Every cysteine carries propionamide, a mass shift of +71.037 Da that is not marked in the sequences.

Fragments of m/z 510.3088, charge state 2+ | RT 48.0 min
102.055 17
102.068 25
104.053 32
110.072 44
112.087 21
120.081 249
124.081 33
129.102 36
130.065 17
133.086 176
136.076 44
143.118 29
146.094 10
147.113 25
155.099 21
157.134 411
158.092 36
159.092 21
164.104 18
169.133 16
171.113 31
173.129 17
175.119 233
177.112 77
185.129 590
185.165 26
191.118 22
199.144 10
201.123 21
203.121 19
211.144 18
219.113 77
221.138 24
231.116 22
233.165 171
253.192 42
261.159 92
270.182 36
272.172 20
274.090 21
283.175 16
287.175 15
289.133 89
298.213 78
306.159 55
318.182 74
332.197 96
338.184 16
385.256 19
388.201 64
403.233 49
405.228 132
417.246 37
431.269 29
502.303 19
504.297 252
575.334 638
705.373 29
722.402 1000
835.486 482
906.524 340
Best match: IAIFAVVMR - 99%
Modified residues: none | Elemental formula: C48H82N12O10S | Error: +3.2 ppm | Explained intensity: 86% | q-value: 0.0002 | Neutral mass: 1018.603 Da
Fragment annotation:
| m/z | ion |
|---|---|
| 104.053 | immonium M |
| 112.087 | immonium R-NH3 |
| 120.081 | immonium F |
| 143.118 | internal AV-CO |
| 157.134 | a(2)+ |
| 158.092 | y(1)-NH3+ |
| 171.113 | internal AV |
| 175.119 | y(1)+ |
| 185.129 | b(2)+ |
| 191.118 | internal FA-CO |
| 199.144 | internal VV |
| 203.121 | internal VM-CO |
| 219.113 | internal FA |
| 231.116 | internal VM |
| 233.165 | internal IF-CO |
| 261.159 | internal IF |
| 270.182 | internal AVV |
| 289.133 | y(2)-NH3+ |
| 298.213 | b(3)+ |
| 306.159 | y(2)+ |
| 318.182 | internal FAV |
| 332.197 | internal AIF |
| 388.201 | y(3)-NH3+ |
| 403.233 | internal AIFA |
| 405.228 | y(3)+ |
| 431.269 | internal IFAV |
| 504.297 | y(4)+ |
| 575.334 | y(5)+ |
| 705.373 | y(6)-NH3+ |
| 722.402 | y(6)+ |
| 835.486 | y(7)+ |
| 906.524 | y(8)+ |

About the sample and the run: Digestion was done with trypsin. Which instrument? Q Exactive.